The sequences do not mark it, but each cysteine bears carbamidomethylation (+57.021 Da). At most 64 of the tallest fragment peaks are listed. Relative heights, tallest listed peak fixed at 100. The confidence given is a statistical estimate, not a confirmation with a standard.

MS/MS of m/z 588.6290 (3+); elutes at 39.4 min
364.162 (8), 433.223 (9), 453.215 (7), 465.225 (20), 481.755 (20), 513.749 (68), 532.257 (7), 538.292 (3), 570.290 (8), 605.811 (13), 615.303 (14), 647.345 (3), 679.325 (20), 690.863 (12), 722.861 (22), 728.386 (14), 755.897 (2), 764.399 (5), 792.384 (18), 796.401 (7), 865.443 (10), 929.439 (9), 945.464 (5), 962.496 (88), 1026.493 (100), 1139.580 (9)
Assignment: TAFSFALPHIM(ox)GWNR [confident]
Modifications: oxidation on M11 | Share of listed intensity explained: 93% | Bonds covered: 8 of 14 | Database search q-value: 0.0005 | Precursor neutral mass: 1762.865 Da | Residues whose order the peaks leave open: T1-A2, S4-F5, I10-M11, G12-R15
Fragment annotation: 532.257 -> y4, 792.384 -> y6, 929.439 -> y7, 465.225 -> y7++, 1026.493 -> y8, 513.749 -> y8++, 1139.580 -> y9, 570.290 -> y9++, 605.811 -> y10++, 722.861 -> y12++, 796.401 -> y13++, 615.303 -> y5-CH4SO, 728.386 -> y6-CH4SO, 865.443 -> y7-CH4SO, 433.223 -> y7-CH4SO++, 962.496 -> y8-CH4SO, 481.755 -> y8-CH4SO++, 538.292 -> y9-CH4SO++, 690.863 -> y12-CH4SO++, 764.399 -> y13-CH4SO++, 453.215 -> internal AFSF

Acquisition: This one is from Arabidopsis thaliana. Sample conditions: material: rosette leaf, StrepTactin affinity eluate. The sample was digested using trypsin. MS used: Q Exactive.